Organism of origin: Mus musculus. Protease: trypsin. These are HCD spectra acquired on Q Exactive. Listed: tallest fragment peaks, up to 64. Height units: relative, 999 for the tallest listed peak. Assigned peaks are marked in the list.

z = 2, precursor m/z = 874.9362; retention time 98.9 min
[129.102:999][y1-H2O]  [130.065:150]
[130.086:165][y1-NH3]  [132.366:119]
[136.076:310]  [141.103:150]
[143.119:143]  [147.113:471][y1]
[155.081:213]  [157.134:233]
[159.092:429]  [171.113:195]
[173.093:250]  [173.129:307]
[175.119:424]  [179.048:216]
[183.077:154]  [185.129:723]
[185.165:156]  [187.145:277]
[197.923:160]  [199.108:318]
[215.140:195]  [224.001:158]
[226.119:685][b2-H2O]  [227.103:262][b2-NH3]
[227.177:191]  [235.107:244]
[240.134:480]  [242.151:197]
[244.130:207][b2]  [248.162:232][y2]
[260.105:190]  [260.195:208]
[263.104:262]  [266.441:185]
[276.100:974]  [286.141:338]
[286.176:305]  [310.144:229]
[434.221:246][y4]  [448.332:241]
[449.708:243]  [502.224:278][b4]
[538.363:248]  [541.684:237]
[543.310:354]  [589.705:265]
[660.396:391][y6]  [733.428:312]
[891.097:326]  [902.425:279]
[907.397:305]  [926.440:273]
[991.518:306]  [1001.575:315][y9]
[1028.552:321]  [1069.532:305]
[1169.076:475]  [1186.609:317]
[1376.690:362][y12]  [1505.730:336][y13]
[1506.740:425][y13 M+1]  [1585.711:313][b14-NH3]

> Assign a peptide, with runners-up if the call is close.
DKEEDMLEVLLDATK
Match confidence: 0.99
Runners-up: none close

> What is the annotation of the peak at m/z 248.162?
That's y2 at m/z 248.162, in other words the last 2 residues (TK), charge 1+.